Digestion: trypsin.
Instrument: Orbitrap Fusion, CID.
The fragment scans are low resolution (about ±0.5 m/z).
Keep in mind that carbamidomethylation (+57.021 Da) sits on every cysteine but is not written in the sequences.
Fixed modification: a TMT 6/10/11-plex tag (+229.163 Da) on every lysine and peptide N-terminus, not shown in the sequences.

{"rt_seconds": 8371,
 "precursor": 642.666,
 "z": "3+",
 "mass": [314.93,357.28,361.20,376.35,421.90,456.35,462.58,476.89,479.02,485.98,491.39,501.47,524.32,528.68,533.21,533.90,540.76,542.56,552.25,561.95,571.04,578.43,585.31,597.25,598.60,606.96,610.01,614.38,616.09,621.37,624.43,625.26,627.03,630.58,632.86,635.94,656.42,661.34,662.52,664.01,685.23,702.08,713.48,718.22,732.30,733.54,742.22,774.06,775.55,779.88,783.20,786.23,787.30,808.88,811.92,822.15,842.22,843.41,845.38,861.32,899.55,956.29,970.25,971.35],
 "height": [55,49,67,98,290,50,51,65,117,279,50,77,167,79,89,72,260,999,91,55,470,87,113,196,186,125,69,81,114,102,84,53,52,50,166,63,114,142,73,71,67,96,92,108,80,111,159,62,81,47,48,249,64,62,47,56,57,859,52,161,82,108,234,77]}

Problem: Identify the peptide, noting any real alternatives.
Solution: LIEAGEQLGFDYGER, firm, 99%

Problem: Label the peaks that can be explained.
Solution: y(3) 361.20 | b(2) 456.35 | y(8)++ 479.02 | b(7)++ 485.98 | y(4) 524.32 | b(8)++ or y(9)++ 542.56 | b(9)++ 571.04 | b(3) 585.31 | b(4) 656.42 | b(11)++ 702.08 | b(5) 713.48 | y(6) 786.23 | y(6) M+1 787.30 | b(13)++ 811.92 | y(7) 843.41 | y(8) 956.29

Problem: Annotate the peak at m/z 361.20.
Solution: Identity of m/z 361.20: y(3) - the last 3 residues (GER), charge 1+.

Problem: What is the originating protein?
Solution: Histone-lysine N-methyltransferase EHMT1 (EHMT1, Q9H9B1), residues 1231 to 1245.